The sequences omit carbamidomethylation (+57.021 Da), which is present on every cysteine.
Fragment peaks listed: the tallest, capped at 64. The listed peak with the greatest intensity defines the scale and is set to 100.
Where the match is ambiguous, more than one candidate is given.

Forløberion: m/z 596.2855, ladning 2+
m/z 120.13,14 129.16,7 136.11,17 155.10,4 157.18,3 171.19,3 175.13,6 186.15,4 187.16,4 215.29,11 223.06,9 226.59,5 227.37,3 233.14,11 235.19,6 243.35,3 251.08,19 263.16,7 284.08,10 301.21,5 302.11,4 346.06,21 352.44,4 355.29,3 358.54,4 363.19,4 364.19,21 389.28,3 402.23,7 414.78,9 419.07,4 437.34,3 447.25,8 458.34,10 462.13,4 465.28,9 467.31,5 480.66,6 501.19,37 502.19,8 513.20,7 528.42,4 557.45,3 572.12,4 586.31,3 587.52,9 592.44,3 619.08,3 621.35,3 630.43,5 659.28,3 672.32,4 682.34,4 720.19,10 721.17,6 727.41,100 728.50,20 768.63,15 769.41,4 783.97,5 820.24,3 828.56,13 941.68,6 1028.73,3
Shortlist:
  YSLTPEPGGDR - 99%
Molecular formula: C51H78N14O19
Calculated monoisotopic mass: 1190.5568 Da
Precursor mass error: -0.3 ppm
Bond coverage: 6 of 10
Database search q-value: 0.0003
Organism: Methylorubrum extorquens
Observed mass: 1190.556 Da
Peak annotations: 157.18: y1-H2O, 175.13: y1, 223.06: a2, 233.14: b2-H2O, 251.08: b2, 346.06: b3-H2O, 364.19: b3, 414.78: y8^2, 437.34: a4, 447.25: b4-H2O, 465.28: b4, 501.19: y5, 502.19: y5 iso1, 587.52: precursor-H2O^2, 630.43: y6, 727.41: y7, 728.50: y7 iso1, 828.56: y8

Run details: Source organism: Methylorubrum extorquens PA1. Peptides were produced with trypsin as the protease. MS/MS on Orbitrap Fusion, fragmentation by HCD. Expect fragment mass errors of up to 0.5 m/z.